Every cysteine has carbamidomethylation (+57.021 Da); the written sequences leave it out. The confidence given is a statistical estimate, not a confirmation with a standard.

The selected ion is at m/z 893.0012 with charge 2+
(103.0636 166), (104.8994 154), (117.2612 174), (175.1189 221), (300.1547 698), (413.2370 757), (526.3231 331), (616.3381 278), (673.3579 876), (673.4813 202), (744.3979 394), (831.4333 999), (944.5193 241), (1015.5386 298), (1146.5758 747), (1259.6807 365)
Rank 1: DALLLLMALSAGSPTVGR
Est. probability: 99%
Mass error: +0.7 ppm
Bonds covered: 11 of 17
Protein: FHF complex subunit HOOK-interacting protein 1B (FHIP1B, Q8N612)
Residues: 232-249
Explained peaks: 175.1189 [y1]; 616.3381 [y6]; 673.3579 [y7]; 744.3979 [y8]; 831.4333 [y9]; 944.5193 [y10]; 1015.5386 [y11]; 1146.5758 [y12]; 1259.6807 [y13]; 300.1547 [b3]; 413.2370 [b4]; 526.3231 [b5]

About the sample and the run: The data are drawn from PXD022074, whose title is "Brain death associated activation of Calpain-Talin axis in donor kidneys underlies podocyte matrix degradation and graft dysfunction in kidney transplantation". Sampled organism(s): Homo sapiens. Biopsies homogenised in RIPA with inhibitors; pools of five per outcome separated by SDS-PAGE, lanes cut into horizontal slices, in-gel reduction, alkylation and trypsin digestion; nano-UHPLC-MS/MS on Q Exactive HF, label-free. The digest was prepared with trypsin. MS used: Q Exactive HF.